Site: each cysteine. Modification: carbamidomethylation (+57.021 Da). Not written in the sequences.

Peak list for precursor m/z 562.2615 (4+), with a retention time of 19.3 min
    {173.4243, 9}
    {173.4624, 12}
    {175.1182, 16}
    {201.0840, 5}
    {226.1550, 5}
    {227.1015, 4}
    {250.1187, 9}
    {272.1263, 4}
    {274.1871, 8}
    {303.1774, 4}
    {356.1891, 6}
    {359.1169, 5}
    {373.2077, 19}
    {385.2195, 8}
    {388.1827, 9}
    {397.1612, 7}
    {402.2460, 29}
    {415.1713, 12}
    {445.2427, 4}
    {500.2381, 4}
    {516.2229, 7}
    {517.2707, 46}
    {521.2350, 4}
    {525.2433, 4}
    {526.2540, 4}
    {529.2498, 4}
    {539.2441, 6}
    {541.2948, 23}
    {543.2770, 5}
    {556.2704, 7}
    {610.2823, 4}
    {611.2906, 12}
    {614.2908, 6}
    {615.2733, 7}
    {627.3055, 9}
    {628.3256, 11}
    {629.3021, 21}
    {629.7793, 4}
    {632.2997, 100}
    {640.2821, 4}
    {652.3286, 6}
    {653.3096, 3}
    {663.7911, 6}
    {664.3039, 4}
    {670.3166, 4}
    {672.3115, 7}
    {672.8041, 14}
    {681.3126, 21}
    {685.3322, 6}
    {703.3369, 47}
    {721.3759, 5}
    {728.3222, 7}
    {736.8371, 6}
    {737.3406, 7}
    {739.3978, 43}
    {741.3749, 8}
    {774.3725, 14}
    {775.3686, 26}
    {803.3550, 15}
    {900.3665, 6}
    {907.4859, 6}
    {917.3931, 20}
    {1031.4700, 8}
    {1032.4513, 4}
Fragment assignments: none
Ranking: not identified
Neutral mass: 2245.017 Da

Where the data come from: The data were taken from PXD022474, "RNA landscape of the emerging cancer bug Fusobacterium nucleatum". The sample is from Fusobacterium nucleatum subsp. nucleatum ATCC 23726. Enzyme: trypsin. Instrument: Orbitrap Fusion, HCD.